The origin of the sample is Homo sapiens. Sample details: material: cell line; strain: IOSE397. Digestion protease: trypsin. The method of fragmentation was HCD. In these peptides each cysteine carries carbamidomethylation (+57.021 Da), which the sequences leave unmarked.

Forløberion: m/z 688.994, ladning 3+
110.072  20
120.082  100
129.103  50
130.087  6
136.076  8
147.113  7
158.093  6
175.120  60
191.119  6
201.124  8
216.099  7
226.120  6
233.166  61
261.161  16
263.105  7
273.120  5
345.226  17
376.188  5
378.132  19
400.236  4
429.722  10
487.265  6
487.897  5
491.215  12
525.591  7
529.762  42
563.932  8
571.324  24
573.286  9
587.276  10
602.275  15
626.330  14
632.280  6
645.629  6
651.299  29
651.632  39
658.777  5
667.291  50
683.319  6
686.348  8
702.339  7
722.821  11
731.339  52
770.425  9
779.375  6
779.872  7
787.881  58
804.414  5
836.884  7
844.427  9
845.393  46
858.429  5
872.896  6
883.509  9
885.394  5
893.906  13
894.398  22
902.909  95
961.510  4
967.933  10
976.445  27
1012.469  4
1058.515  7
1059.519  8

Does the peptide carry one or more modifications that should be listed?
Negative.

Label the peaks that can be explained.
y1 +R at 175.120 | y4 +NFH at 573.286 | y5 +E at 702.339 | y6 +R at 858.429 | y6^2 at 429.722 | y8 +AE at 1058.515 | y8^2 at 529.762 | y9^2 +D at 587.276 | y10^2 +C at 667.291 | y11^2 +K at 731.339 | y12^2 +L at 787.881 | y13^2 +D at 845.393 | y13^3 at 563.932 | y14^2 +D at 902.909 | y14^3 at 602.275 | y15^2 +F at 976.445 | y15^3 at 651.299 | b2 +LF at 261.161 | b3 +D at 376.188 | b4 +D at 491.215 | y1-NH3 at 158.093 | y10-NH3^2 at 658.777 | y11-NH3^2 at 722.821 | y12-NH3^2 at 779.375 | y13-NH3^2 at 836.884 | y14-H2O^2 at 893.906 | y14-NH3^2 at 894.398 | y15-NH3^2 at 967.933 | a2 at 233.166 | precursor-NH3^3 at 683.319 | int. FD at 263.105 | int. FDD at 378.132 | Imm-H at 110.072 | Imm-F at 120.082 | y15^3 isotope at 651.632 | y12-NH3^2 isotope at 779.872 | y8 isotope at 1059.519

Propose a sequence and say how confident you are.
LFDDLKCDAERENFHR
Reliability: high, 99%